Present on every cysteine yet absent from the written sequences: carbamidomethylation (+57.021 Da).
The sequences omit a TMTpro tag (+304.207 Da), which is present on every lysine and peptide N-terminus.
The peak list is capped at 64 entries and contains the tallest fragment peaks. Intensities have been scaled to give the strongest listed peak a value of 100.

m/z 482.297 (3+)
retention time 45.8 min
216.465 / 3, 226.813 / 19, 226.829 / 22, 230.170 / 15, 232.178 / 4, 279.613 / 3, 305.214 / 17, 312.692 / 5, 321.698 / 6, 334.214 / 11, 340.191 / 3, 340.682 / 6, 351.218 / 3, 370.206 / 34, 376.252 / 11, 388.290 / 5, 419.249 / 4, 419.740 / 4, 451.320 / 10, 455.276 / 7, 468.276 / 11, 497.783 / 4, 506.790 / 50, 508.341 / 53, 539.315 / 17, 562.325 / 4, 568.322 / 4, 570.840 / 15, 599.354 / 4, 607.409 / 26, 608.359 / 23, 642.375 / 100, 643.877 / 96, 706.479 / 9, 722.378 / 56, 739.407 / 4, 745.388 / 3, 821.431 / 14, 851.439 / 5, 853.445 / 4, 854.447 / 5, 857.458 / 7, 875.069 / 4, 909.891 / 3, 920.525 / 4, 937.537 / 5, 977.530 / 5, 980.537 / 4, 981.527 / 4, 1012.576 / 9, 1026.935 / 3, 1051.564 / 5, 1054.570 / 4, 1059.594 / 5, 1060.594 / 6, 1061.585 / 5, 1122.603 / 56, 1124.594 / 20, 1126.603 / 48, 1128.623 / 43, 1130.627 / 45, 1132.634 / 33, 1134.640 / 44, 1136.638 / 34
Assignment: YRDVVGK [99%]
Modifications: only the fixed ones | Monoisotopic mass: 1443.8695 Da | Intensity explained: 22% | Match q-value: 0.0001 | From protein: OmpH protein (ompH, Q6MMX8) | Location: 96-102 | Organism: Bdellovibrio bacteriovorus
Peak labels: 451.32 -> y1; 508.34 -> y2; 607.41 -> y3; 706.48 -> y4; 468.28 -> b1; 312.69 -> b2++; 739.41 -> b3; 370.21 -> b3++; 419.74 -> b4++; 937.54 -> b5; 497.78 -> b6++; 722.38 -> b3-NH3; 977.53 -> b6-NH3; 305.21 -> cleaved tag

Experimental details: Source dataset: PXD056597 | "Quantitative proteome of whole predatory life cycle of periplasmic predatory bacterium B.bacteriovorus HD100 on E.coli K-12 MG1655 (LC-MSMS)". Organism: Bdellovibrio bacteriovorus HD100. Sample conditions: strain: HD100 and K-12 MG1655; material: cell pellet; genotype: wild type; medium: Ca/HEPES buffer. Proteins were digested with trypsin. Instrument of acquisition: Orbitrap Fusion Lumos.